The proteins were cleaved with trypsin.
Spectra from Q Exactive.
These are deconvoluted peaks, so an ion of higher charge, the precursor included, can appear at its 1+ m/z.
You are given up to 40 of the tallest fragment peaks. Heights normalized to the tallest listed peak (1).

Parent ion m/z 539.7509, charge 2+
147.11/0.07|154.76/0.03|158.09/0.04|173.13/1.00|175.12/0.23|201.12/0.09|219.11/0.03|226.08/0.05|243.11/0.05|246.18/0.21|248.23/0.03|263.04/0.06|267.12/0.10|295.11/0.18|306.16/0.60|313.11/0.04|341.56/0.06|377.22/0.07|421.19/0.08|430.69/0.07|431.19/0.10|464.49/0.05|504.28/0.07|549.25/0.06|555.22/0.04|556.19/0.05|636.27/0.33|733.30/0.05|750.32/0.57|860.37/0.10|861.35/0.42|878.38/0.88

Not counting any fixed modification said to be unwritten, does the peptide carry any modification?
No, there is none to report.

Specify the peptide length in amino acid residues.
9 residues long.

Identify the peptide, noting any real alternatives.
SIQNSQDMR
Match confidence: 99%
Lower-ranked matches: none close

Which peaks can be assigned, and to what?
y1-NH3 158.09, a2 173.13, y1 175.12, b2 201.12, int QN 243.11, y2 306.16, y3 421.19, y7-H2O++ 430.69, y7-NH3++ 431.19, y4 549.25, y5 636.27, y6-NH3 733.30, y6 750.32, y7-H2O 860.37, y7-NH3 861.35, y7 878.38

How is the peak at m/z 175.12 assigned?
m/z 175.12 is y1: the last residue (R), charge 1+.

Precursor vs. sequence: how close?
The error is -0.1 ppm, given a calculated m/z of 539.7509.

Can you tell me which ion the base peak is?
What appears at m/z 173.13 is a2, namely the first 2 residues (SI), charge 1+, minus CO.

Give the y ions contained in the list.
y1, y2, y3, y4, y5, y6 and y7.